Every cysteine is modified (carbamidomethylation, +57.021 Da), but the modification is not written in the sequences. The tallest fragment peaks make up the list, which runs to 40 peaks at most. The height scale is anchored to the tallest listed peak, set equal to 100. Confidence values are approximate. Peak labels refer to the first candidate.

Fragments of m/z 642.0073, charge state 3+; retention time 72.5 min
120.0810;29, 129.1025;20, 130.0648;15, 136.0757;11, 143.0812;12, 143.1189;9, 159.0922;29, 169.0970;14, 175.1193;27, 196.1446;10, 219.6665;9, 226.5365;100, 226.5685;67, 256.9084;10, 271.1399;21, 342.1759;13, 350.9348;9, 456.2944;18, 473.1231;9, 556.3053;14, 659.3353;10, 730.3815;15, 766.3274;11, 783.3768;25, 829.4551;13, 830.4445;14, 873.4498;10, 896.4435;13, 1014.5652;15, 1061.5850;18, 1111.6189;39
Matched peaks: 175.1193 is y1 +R, 830.4445 is y7, 1014.5652 is y9 +AL, 1111.6189 is y10 +P, 556.3053 is y10 2+, 143.0812 is b2 +AA, 271.1399 is b3 +Q, 342.1759 is b4 +A, 159.0922 is imm. W
Possible peptides:
#1 AAQAVWWPALSPDEVKR (prob. 90%)
Molecular formula: C89H134N24O24
Intensity explained: 29%
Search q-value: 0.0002

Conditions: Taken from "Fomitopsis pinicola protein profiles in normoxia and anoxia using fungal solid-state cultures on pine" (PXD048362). Source organism: Fomitopsis pinicola. Digested with trypsin. Instrument | Orbitrap Exploris 480.